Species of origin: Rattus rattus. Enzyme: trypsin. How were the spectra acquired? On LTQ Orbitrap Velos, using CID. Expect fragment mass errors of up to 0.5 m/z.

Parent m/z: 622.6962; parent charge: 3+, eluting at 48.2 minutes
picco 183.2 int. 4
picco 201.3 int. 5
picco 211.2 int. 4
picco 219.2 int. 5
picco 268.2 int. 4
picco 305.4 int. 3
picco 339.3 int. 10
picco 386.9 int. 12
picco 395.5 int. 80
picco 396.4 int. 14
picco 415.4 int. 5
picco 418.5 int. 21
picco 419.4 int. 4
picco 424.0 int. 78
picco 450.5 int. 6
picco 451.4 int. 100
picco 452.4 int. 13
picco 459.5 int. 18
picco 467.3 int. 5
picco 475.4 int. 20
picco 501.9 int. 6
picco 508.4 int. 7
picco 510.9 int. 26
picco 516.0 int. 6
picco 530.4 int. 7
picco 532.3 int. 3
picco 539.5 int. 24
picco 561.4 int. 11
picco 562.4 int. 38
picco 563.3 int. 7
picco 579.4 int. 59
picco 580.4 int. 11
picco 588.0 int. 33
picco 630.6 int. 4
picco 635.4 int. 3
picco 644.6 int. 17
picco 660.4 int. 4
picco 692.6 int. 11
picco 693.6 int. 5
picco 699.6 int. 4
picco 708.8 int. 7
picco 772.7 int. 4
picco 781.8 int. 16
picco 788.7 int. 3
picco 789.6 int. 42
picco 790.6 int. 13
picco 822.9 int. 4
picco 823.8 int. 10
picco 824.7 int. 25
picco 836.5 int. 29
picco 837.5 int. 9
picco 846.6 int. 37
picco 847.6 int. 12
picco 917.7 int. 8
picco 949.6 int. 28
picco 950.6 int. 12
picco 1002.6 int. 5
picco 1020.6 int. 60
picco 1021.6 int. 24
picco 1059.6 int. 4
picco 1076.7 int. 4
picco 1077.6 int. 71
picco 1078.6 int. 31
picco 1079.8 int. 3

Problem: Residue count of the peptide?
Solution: Residues: 12.

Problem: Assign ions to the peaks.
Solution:
451.4	y1 +K[iTRAQ8plex]
579.4	y2 +Q
692.6	y3 +L
789.6	y4 +P
395.5	y4²⁺
846.6	y5 +G
424.0	y5²⁺
917.7	y6 +A
459.5	y6²⁺
516.0	y7²⁺ +L
418.5	b1 +[iTRAQ8plex]-L
836.5	b5
949.6	b6 +L
475.4	b6²⁺
1020.6	b7 +A
510.9	b7²⁺
1077.6	b8 +G
539.5	b8²⁺
588.0	b9²⁺ +P
644.6	b10²⁺ +L
561.4	y2-H2O
772.7	y4-NH3
1002.6	b7-H2O
501.9	b7-H2O²⁺
1059.6	b8-H2O
530.4	b8-H2O²⁺
635.4	b10-H2O²⁺
699.6	b11-H2O²⁺
419.4	b1+i
452.4	y1+i
580.4	y2+i
693.6	y3+i
790.6	y4+i
837.5	b5+i
847.6	y5+i
950.6	b6+i
1021.6	b7+i
1078.6	b8+i

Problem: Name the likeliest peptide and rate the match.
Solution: [iTRAQ8plex]-LSDTDLAGPLQK[iTRAQ8plex] [0.99]

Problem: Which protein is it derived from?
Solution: Condensin complex subunit 1 (Ncapd2, A6ILS7, Rattus norvegicus), residues 441 to 452.

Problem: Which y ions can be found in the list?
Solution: y1, y2, y3, y4, y5, y6 and y7.